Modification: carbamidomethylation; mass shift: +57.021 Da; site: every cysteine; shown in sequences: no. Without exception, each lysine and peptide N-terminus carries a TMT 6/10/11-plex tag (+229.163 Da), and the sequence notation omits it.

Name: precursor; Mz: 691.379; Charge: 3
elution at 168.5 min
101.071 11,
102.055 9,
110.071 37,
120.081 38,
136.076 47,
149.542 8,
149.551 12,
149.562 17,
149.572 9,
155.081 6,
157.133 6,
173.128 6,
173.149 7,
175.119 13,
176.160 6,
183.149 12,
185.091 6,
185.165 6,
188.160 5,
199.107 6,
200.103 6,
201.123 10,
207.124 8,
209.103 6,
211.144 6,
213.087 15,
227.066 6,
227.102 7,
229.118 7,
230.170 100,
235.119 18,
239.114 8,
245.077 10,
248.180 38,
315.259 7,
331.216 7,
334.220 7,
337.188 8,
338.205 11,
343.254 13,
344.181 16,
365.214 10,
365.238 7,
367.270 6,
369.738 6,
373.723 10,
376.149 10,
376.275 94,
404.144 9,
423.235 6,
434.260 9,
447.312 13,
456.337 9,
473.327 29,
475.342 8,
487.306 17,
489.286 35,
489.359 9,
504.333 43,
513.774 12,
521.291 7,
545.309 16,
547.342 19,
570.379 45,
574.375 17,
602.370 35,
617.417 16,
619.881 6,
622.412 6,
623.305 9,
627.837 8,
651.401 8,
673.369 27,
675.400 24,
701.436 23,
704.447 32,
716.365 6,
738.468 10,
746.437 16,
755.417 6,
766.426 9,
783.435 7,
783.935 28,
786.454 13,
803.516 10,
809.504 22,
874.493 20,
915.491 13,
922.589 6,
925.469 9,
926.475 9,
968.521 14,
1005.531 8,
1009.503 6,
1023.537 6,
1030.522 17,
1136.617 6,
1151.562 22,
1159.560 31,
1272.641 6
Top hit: FGIQAQMVTTDFQK, 99%
Mods: only the fixed ones
Calculated mass: 2071.1178 Da
Share of listed intensity explained: 28%
Bonds covered: 11 of 13
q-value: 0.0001
Neutral mass: 2071.115 Da
Residues whose order the peaks leave open: F1-G2
Peak labels:
101.071  immonium Q
120.081  immonium F
230.170  intact tag
376.275  y1
434.260  b2
487.306  y2-NH3
504.333  y2
547.342  b3
651.401  y3
675.400  b4
746.437  b5
766.426  y4
874.493  b6
968.521  y6
1005.531  b7

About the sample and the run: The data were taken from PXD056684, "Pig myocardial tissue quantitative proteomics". Taxon: Sus scrofa domesticus. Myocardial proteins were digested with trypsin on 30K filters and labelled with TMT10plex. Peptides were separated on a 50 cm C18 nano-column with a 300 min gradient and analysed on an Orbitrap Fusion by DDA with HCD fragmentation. The peptides come from proteins digested with trypsin. Instrument used: Orbitrap Fusion. Fragmentation used: HCD.